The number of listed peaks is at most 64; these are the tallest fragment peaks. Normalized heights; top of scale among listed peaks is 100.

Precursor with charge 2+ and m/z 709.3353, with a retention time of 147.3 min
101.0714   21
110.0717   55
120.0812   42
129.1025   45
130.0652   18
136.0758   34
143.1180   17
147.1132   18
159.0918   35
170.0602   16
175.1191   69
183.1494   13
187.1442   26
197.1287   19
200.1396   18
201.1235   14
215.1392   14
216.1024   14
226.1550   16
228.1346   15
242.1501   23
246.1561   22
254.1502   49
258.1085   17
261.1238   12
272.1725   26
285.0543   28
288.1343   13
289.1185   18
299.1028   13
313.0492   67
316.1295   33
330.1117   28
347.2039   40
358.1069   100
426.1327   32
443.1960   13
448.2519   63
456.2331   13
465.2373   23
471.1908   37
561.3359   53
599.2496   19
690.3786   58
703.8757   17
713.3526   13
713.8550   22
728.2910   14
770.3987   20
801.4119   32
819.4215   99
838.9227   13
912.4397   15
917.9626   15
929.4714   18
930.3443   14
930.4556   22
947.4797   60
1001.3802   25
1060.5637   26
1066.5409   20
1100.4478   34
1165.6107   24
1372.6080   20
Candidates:
1) C[Nethylmaleimide]ELQEELTTAR (prob. 0.99)
Mods: N-ethylmaleimide on C1
Precursor error: +0.4 ppm
Explained intensity: 50%
Bonds covered: 9 of 10
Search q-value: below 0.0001
Source protein: Protein lava lamp (lva, Q8MSS1)
Position in protein: 326-336
Organism: Drosophila melanogaster
Precursor neutral mass: 1416.656 Da
Peak annotations:
101.0714   21 (immonium Q)
110.0717   55 (unassigned)
120.0812   42 (unassigned)
129.1025   45 (unassigned)
130.0652   18 (unassigned)
136.0758   34 (unassigned)
143.1180   17 (unassigned)
147.1132   18 (unassigned)
159.0918   35 (unassigned)
170.0602   16 (unassigned)
175.1191   69 (y1)
183.1494   13 (unassigned)
187.1442   26 (int(LT-CO))
197.1287   19 (int(LT-H2O))
200.1396   18 (unassigned)
201.1235   14 (unassigned)
215.1392   14 (int(LT))
216.1024   14 (unassigned)
226.1550   16 (unassigned)
228.1346   15 (unassigned)
242.1501   23 (int(LQ))
246.1561   22 (y2)
254.1502   49 (unassigned)
258.1085   17 (int(QE))
261.1238   12 (unassigned)
272.1725   26 (unassigned)
285.0543   28 (unassigned)
288.1343   13 (unassigned)
289.1185   18 (unassigned)
299.1028   13 (unassigned)
313.0492   67 (unassigned)
316.1295   33 (unassigned)
330.1117   28 (a2)
347.2039   40 (y3)
358.1069   100 (b2)
426.1327   32 (unassigned)
443.1960   13 (a3)
448.2519   63 (y4)
456.2331   13 (unassigned)
465.2373   23 (y8-H2O^2)
471.1908   37 (b3)
561.3359   53 (y5)
599.2496   19 (b4)
690.3786   58 (y6)
703.8757   17 (unassigned)
713.3526   13 (unassigned)
713.8550   22 (unassigned)
728.2910   14 (b5)
770.3987   20 (unassigned)
801.4119   32 (y7-H2O)
819.4215   99 (y7)
838.9227   13 (unassigned)
912.4397   15 (unassigned)
917.9626   15 (unassigned)
929.4714   18 (y8-H2O)
930.3443   14 (unassigned)
930.4556   22 (y8-NH3)
947.4797   60 (y8)
1001.3802   25 (unassigned)
1060.5637   26 (y9)
1066.5409   20 (unassigned)
1100.4478   34 (unassigned)
1165.6107   24 (unassigned)
1372.6080   20 (unassigned)

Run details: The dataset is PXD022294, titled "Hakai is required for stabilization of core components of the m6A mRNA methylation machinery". The sample was sourced from Drosophila melanogaster. Sample conditions: strain: S2R+; material: cells; genotype: control knockdown (lacZ dsRNA). Proteins were cut into peptides with trypsin. Spectra were acquired by HCD fragmentation; the instrument was Q Exactive Plus.